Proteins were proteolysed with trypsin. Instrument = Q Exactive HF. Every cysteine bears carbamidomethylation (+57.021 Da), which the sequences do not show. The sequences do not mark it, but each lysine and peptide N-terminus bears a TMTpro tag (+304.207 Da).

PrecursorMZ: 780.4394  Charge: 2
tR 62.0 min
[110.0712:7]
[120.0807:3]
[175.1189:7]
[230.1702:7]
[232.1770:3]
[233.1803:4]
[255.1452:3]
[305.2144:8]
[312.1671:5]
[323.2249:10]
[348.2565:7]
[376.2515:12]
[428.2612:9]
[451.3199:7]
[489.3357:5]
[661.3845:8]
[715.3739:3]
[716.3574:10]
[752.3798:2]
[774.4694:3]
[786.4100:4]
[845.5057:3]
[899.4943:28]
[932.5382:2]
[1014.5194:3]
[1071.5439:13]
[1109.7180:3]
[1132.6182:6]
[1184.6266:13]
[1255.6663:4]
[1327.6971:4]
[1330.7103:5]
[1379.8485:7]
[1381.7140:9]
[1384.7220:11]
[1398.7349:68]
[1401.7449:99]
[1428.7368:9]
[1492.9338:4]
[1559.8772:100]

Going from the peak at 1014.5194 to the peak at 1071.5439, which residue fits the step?
A residue mass of 57.0215, that of glycine (G), matches the observed gap of 57.0245.

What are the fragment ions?
175.12 -> y1; 428.26 -> y4; 715.37 -> y7; 786.41 -> y8; 899.49 -> y9; 1014.52 -> y10; 1071.54 -> y11; 1184.63 -> y12; 376.25 -> b1; 489.34 -> b2; 661.38 -> b4; 774.47 -> b5; 845.51 -> b6; 932.54 -> b7; 1132.62 -> b9; 255.15 -> y2-NH3; 312.17 -> y3-NH3; 348.26 -> a1; 1559.88 -> prec; 305.21 -> cleaved tag

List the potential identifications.
AIGDLASAEVGPR (confidence 99%)

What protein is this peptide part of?
Aminopeptidase B (Rnpep, O09175), residues 234 to 246.